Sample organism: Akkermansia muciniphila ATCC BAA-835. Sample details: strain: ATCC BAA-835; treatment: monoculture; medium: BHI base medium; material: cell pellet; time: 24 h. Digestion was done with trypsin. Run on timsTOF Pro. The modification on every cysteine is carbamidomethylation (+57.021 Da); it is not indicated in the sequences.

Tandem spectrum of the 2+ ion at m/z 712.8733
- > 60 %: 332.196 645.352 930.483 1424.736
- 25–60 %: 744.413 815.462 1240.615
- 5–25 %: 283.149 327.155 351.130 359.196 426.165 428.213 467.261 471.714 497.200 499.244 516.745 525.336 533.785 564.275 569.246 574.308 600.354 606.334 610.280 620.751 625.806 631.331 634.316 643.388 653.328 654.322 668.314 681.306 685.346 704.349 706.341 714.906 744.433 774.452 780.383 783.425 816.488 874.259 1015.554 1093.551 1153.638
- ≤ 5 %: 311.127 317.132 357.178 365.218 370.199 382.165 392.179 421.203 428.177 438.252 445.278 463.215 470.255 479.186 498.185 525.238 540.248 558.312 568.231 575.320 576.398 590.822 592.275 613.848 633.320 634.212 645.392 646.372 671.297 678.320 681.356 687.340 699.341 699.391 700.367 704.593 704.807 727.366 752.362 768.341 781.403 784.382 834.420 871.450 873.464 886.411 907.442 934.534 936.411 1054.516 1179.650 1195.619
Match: LAFYDAVAENLAK (confidence 0.99)
Mods: none | Molecular formula: C66H101N15O20 | Calculated monoisotopic mass: 1423.7347 Da | Error: -1.9 ppm | Matched intensity: 51% | Protein: Glycoside hydrolase family 97 protein (Amuc_1420, B2UKX0) | Residues: 412-424
Assigned peaks: 332.196 b(3), 357.178 ENL internal, 426.165 FYD internal, 428.213 AENL internal, 445.278 y(4), 497.200 AFYD internal, 592.275 b(5)-H2O, 610.280 b(5), 645.352 y(6), 704.349 prec-NH3 2+, 744.433 y(7), 780.383 b(7), 815.462 y(8), 930.483 y(9), 1093.551 y(10), 1240.615 y(11), 1424.736 prec